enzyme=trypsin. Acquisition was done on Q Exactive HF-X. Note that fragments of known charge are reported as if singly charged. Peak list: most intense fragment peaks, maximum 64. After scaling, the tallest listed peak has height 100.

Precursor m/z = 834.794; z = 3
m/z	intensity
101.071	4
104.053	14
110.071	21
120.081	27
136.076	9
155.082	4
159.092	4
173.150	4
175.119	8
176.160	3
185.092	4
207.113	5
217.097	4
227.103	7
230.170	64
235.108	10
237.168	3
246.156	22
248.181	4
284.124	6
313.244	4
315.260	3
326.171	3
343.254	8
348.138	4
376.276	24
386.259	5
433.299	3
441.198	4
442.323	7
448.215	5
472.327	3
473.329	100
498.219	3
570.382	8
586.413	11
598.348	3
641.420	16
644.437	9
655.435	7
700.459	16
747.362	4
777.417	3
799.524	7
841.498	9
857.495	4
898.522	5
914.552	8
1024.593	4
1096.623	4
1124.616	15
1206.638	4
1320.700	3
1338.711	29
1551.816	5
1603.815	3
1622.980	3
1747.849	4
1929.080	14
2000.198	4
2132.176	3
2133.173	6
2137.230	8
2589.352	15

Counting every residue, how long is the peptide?
A total of 19 residues.

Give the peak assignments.
y1 +K(tmt)	376.276
y2 +P	473.329
y2 2+	237.168
y3 +L	586.413
y4 +N	700.459
y5 +V	799.524
y6 +D	914.552
y16	2137.230
b2 +FS	235.108
b9	1206.638
b2-H2O	217.097
b3-H2O	348.138
a2	207.113
int. EGP	284.124
int. PEV	326.171
int. PEVD	441.198
int. PSLK(tmt)	655.435
int. PSLK(tmt)GE	841.498
Imm-M	104.053
Imm-F	120.081
intact tag	230.170

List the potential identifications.
FSMPSLK(tmt)GEGPEVDVNLPK(tmt)
Probability correct: 0.99